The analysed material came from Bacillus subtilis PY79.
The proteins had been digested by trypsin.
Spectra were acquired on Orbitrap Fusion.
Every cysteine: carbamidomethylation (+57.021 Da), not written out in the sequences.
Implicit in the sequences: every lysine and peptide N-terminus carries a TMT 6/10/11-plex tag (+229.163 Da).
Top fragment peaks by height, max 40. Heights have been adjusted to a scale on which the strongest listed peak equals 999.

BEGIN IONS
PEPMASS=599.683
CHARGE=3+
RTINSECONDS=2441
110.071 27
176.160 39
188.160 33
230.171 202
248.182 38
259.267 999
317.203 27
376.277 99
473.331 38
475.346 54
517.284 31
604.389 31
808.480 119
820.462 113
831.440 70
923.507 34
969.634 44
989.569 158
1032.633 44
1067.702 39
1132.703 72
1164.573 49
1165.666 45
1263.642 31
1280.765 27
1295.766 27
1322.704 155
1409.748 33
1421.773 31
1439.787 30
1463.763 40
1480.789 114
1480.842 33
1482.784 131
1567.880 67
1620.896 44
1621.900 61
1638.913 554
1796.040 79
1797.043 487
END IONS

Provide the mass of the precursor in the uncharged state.
With 1.00728 as the proton mass, (m/z − 1.00728) × 3 = 1796.027 Da.

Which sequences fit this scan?
1. SAEKDGFEVK (prob. 99%)

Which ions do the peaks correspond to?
{"cleaved tag": 230.171, "b1": 317.203, "y1": 376.277, "y2": 475.346, "b3": 517.284, "y3": 604.389, "y5": 808.480, "y6": 923.507, "b5": 989.569, "y7": 1280.765, "b8": 1322.704, "b9": 1421.773, "y9": 1480.842, "prec": 1797.043}

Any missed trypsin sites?
1 skipped, after K4.

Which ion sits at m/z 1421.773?
m/z 1421.773 corresponds to b9, i.e. the first 9 residues (SAEKDGFEV), charge 1+.

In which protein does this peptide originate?
DNA polymerase I (polA, O34996), residues 122 to 131.

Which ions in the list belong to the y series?
y1, y2, y3, y5, y6, y7 and y9.